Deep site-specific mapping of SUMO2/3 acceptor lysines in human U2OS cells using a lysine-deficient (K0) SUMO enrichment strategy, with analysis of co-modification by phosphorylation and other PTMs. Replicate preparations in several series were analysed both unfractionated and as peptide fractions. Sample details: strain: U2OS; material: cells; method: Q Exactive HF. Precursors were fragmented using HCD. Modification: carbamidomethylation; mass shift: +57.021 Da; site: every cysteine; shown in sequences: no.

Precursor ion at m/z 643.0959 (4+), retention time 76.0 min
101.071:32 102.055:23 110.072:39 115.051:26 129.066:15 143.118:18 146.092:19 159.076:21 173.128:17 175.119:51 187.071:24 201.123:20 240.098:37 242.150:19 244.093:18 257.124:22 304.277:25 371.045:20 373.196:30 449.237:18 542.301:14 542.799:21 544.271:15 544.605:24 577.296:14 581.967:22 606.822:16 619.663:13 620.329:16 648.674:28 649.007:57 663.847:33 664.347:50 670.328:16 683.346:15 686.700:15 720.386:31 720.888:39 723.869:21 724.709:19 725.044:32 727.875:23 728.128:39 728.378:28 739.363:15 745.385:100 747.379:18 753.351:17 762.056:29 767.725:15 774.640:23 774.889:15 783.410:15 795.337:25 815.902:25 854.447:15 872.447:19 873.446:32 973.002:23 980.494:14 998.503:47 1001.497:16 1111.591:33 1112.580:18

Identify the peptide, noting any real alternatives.
1. GVIQDLSILHQHVQQQPAQHHR, probability 0.99

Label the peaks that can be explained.
y6	745.39
y16(3+) isotope	649.01
y1	175.12
H immonium	110.07
y18(3+) isotope	725.04
y7	873.45
Q immonium	101.07
y6(2+)	373.20
y16(3+)	648.67
y13(2+)	815.90
y13(3+) isotope	544.61
y14(3+)	581.97
y14(2+)	872.45
y18(3+)	724.71
y12(2+)	747.38
y3	449.24
y8	1001.50
y13(3+)	544.27
y11(2+)	683.35
y4	577.30
y15(3+)	619.66

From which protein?
Zinc finger protein 281 (ZNF281, Q9Y2X9), residues 172 to 193.

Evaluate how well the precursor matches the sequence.
A theoretical m/z of 643.0928 puts the error at +4.8 ppm.